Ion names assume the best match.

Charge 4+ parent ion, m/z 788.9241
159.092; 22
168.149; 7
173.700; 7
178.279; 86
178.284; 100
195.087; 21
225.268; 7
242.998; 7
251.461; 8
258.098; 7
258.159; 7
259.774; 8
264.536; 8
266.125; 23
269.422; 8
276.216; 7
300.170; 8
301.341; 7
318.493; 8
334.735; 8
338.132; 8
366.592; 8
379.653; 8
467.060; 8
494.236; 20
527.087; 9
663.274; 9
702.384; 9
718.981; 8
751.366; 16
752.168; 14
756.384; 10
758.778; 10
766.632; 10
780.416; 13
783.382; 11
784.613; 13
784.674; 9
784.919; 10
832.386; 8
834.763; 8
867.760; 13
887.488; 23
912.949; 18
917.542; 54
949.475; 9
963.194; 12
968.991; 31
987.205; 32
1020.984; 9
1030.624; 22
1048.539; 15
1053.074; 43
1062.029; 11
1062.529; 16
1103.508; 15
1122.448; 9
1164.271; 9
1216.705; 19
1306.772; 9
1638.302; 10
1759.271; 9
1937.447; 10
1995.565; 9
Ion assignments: y9 917.542, y10 1030.624, y11 1216.705, y19(2+) 1053.074, y19(3+) 702.384, y27(3+) 963.194, b2 195.087, b3 266.125, b5 494.236, b10 949.475, b11 1048.539, b19(2+) 968.991, b20(2+) 1062.029, prec-NH3(4+) 784.674, PHEDPS internal 663.274, W immonium 159.092, prec-NH3(4+) M+1 784.919, b20(2+) M+1 1062.529
Suggested sequence: GHAVEPSASLVPHEDPSLLWINSGVATLKK (highly likely)
Theoretical neutral mass: 3151.6666 Da
Intensity explained: 36%
Organism: Bacillus subtilis

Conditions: The biological material was derived from Bacillus subtilis subsp. subtilis str. 168. The digestion used trypsin. Instrument = Orbitrap Fusion Lumos.